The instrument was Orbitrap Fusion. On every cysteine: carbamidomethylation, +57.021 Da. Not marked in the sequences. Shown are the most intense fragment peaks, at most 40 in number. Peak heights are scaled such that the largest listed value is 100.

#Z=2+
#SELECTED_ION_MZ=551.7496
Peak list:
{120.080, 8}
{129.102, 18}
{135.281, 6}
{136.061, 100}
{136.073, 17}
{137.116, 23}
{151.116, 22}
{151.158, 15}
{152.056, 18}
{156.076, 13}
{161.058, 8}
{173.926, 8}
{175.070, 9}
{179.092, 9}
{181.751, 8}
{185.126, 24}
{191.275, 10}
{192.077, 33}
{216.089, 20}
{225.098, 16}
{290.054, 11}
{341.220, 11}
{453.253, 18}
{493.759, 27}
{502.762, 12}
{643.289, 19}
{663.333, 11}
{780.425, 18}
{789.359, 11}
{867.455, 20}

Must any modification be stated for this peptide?
Yes, it carries phosphorylation on S3 and a heavy SILAC label on R9.

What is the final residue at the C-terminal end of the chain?
It is arginine (R).

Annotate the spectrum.
185.126 -> y_1; 341.220 -> y_3; 225.098 -> b_2; 780.425 -> y_7-H3PO4; 867.455 -> y_8-H3PO4; 502.762 -> p-H3PO4^2+

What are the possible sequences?
1) HSS[+79.9663]QIEGVR[+10.0083] - 98%

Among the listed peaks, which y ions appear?
y1 and y3.

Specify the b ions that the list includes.
b2.